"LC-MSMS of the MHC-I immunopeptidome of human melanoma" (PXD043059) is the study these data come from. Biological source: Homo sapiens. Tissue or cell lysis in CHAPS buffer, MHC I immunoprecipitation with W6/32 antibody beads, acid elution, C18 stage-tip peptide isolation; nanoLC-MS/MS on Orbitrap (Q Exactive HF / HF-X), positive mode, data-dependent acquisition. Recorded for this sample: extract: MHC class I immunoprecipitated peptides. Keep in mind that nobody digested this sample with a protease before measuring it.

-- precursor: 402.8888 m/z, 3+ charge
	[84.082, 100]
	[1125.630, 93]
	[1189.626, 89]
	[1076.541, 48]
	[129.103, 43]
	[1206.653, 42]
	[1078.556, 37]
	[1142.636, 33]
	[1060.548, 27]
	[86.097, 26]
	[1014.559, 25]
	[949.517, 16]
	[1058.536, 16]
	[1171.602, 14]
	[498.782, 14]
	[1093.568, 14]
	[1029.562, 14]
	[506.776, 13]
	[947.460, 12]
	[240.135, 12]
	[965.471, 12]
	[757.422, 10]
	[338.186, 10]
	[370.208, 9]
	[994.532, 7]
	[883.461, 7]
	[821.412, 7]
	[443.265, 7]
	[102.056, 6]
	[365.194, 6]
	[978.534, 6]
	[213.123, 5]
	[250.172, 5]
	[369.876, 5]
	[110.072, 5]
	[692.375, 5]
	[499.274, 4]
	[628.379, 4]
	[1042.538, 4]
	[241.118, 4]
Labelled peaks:
692.375 y5
821.412 y6 +E
949.517 y7 +K
1078.556 y8 +E
947.460 b7
628.379 y5-CH4SO
757.422 y6-CH4SO
1014.559 y8-CH4SO
1060.548 y8-H2O
240.135 b2-H2O
241.118 b2-NH3
883.461 b7-CH4SO
1058.536 b8-NH3
1206.653 parent
84.082 immonium K-NH3
86.097 immonium L/I
102.056 immonium E
Interpretation: KEKEEM(+15.99)RKI
Estimated confidence: 0.99
Also possible: n/a
Modified residues: oxidation on M6; Formula: C50H91N15O17S; Theoretical neutral mass: 1205.6438 Da; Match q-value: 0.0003; Organism: Homo sapiens; Neutral mass: 1205.645 Da; Order taken from the database: E5-R7, K8-I9